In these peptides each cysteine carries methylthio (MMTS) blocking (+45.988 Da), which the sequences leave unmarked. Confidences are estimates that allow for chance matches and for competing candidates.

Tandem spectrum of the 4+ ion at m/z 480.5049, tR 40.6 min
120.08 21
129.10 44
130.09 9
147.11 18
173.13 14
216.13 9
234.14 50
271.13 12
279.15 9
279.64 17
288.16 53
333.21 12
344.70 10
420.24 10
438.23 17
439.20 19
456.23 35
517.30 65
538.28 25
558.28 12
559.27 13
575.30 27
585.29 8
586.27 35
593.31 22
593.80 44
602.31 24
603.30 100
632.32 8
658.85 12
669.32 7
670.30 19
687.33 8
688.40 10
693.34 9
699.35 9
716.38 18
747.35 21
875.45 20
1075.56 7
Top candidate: QRNGFIQSLKDDPSVSK
Confidence: almost certain
Other contenders: -
PTMs: none
Monoisotopic mass: 1917.9908 Da
Species: Staphylococcus aureus
Neutral mass: 1917.990 Da
Peak labels: 603.30 b5 | 517.30 y5 | 234.14 y2 | 593.80 y11-NH3 2+ | 129.10 y1-H2O | 586.27 b5-NH3 | 456.23 b4 | 575.30 a5 | 538.28 y10 2+ | 602.31 y11 2+ | 593.31 y11-H2O 2+ | 747.35 y7 | 120.08 imm(F) | 875.45 y8 | 439.20 b4-NH3 | 716.38 b6 | 147.11 y1 | 438.23 y8 2+ | 658.85 y12 2+ | 333.21 y3 | 420.24 y4 | 216.13 y2-H2O | 130.09 y1-NH3 | 699.35 b6-NH3 | 693.34 b12-NH3 2+ | 585.29 b5-H2O | 632.32 y6 | 1075.56 y10

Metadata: Digested with trypsin. Fragmentation = HCD.